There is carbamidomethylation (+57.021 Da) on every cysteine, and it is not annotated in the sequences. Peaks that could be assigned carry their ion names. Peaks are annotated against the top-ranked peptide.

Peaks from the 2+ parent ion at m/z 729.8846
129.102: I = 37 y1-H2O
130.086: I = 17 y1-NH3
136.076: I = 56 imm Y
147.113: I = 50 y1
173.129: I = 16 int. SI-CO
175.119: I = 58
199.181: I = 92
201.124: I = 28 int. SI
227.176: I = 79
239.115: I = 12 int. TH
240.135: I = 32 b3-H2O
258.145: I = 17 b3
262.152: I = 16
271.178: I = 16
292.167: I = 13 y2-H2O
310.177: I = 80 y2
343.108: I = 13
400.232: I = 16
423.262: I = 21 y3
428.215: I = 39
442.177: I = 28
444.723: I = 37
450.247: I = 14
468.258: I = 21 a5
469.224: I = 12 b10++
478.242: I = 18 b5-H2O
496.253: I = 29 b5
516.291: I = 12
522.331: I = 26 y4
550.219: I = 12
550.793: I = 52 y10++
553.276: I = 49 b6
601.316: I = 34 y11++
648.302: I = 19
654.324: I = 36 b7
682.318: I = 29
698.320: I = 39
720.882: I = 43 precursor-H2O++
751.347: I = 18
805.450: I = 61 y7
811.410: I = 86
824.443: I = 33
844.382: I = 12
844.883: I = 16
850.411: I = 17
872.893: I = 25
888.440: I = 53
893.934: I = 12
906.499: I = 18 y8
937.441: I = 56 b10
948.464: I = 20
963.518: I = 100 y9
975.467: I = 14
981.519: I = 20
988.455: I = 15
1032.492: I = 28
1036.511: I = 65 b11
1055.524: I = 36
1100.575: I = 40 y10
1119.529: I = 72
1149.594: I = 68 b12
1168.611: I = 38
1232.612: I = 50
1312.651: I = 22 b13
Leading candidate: GSITHGTPADVLYK - 0.99
Precursor error: +2.2 ppm | Intensity explained: 51% | Backbone bonds with an ion: 9 of 13 | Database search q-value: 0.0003 | Source protein: Nuclear receptor corepressor 2 (NCOR2, Q9Y618) | Residues: 1227-1240 | Protein's organism: Homo sapiens | Neutral mass: 1457.755 Da

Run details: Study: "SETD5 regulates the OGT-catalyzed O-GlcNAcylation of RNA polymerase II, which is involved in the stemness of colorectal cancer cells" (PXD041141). Material from Homo sapiens was analysed. Sample conditions: strain: HEK293T; material: cells, anti-FLAG immunoprecipitate (SETD5 gel band); genotype: Flag-SETD5 and OGT overexpression; treatment: Thiamet-G (OGA inhibitor); extract: anti-FLAG immunoprecipitation, in-gel tryptic digest. Proteolytic enzyme: trypsin. MS2 spectra: HCD, acquired on Orbitrap Fusion Lumos.